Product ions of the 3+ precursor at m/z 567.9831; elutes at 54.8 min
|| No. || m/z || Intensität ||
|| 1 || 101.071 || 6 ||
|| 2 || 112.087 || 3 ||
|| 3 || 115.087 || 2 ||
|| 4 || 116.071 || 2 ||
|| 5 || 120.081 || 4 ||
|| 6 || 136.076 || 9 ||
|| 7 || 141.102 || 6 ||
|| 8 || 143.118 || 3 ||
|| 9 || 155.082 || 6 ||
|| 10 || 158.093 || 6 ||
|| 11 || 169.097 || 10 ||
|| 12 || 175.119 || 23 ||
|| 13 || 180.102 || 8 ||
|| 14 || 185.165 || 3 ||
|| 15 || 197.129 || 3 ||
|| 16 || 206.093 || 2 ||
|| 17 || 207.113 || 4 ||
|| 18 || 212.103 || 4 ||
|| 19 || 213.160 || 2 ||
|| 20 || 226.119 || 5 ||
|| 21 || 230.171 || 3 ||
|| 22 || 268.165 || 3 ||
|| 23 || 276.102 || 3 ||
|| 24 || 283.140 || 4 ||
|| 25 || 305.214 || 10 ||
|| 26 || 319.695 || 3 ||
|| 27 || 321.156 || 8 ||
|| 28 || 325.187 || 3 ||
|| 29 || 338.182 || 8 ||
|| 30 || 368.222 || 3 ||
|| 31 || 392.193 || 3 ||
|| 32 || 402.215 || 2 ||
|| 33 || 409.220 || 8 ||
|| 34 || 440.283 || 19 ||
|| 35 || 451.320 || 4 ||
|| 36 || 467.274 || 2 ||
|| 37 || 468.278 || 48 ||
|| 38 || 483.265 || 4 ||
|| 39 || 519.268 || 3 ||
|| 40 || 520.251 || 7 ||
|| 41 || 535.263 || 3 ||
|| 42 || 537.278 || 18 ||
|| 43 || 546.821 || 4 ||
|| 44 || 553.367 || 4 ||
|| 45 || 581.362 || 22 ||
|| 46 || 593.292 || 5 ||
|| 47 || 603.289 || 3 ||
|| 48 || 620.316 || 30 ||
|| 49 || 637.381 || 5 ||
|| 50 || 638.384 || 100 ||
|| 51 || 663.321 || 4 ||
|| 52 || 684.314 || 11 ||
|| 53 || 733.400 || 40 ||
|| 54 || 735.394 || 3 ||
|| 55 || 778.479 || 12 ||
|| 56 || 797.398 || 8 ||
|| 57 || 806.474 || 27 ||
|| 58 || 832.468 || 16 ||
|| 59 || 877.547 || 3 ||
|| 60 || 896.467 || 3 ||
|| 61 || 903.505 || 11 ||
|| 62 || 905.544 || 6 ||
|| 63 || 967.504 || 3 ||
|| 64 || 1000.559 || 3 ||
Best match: [+304.2071]-YLGPAVLM[+15.9949]QAYR
Confidence: 99%
Mods: a TMTpro tag on the N-terminus and oxidation on M8
Elemental formula: C72[13C]7H125N17[15N]2O20S
Bond coverage: 11 of 11
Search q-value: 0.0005
Stretches of unproven order: none
Assigned peaks: 175.119 y1, 338.182 y2, 409.220 y3, 537.278 y4, 684.314 y5, 797.398 y6, 896.467 y7, 967.504 y8, 468.278 b1, 581.362 b2, 638.384 b3, 806.474 b5, 905.544 b6, 158.093 y1-17, 321.156 y2-17, 392.193 y3-17, 519.268 y4-18, 520.251 y4-17, 620.316 y5-64, 733.400 y6-64, 832.468 y7-64, 903.505 y8-64, 1000.559 y9-64, 440.283 a1, 553.367 a2, 778.479 a5, 877.547 a6, 141.102 int(PA-28), 155.082 int(GP), 169.097 int(PA), 185.165 int(VL-28), 213.160 int(VL), 226.119 int(GPA), 268.165 int(LGP), 276.102 int(M[+15.9949]Q), 325.187 int(GPAV), 101.071 imm. Q, 112.087 imm. R-17, 136.076 imm. Y, 305.214 whole tag

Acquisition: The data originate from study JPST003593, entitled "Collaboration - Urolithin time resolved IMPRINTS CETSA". Source species: Homo sapiens. Recorded for this sample: strain: HEK293; material: cells; fraction: 18. Cleaved with trypsin. The peptide ions were fragmented by HCD; the mass spectrometer was Q Exactive.